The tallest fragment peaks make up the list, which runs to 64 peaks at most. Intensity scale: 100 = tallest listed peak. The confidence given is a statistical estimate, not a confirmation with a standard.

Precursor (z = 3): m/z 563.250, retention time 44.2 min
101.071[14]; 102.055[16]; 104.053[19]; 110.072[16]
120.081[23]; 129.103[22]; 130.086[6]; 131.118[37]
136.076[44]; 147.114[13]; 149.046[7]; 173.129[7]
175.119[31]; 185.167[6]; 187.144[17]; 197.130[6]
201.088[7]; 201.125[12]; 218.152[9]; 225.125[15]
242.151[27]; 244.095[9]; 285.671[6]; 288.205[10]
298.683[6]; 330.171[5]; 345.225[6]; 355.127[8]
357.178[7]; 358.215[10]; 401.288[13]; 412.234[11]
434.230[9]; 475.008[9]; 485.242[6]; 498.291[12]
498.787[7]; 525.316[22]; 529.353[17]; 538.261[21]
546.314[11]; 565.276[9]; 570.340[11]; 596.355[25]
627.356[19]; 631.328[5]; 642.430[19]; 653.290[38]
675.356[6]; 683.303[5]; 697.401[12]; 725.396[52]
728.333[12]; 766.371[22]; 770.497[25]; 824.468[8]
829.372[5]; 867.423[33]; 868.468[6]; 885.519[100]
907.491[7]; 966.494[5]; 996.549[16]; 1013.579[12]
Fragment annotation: [(102.055, "Imm-E"), (104.053, "Imm-M"), (110.072, "Imm-H"), (120.081, "Imm-F"), (129.103, "y1-H2O"), (130.086, "y1-NH3"), (136.076, "Imm-Y"), (147.114, "y1"), (201.125, "y2-NH3"), (218.152, "y2"), (225.125, "b2-H2O"), (330.171, "y3-NH3"), (357.178, "b3"), (434.230, "y4"), (565.276, "y5"), (728.333, "y6"), (829.372, "b7")]
Peptide candidates:
1. IENHGMFMYMSEAK (99%)
Formula: C73H110N18O22S3
Monoisotopic mass: 1686.7204 Da
Share of listed intensity explained: 24%
Backbone bonds with an ion: 7 of 13
From protein: Putative COX1/OXI3 intron 1 protein (AI1, P03875)
Protein positions: 732-745
Organism: Saccharomyces cerevisiae
Likely co-fragmented peptide: LQDQLQLIR (2+), giving y1 175.119, b2 242.151, y2 288.205, y3 401.288, b4 485.242, y4 529.353, y6 770.497, y7 885.519, y8 1013.579

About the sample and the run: The specimen is from Saccharomyces cerevisiae. The study screens AMPylated (and phosphorylated) proteins in yeast mitochondria from wild-type cells and cells lacking the SelO-family AMPylase Fmp40. Percoll-purified mitochondria from both strains were analysed label-free, alongside Trx3-myc pull-downs from both backgrounds. A role for Atp16 serine 29 modification in ATP synthase coupling was then tested with point mutants. Experimental condition: material: mitochondria; genotype: wild type; method: Orbitrap Exploris 480, DDA positive mode. Cleavage enzyme: trypsin. Fragmentation type: HCD.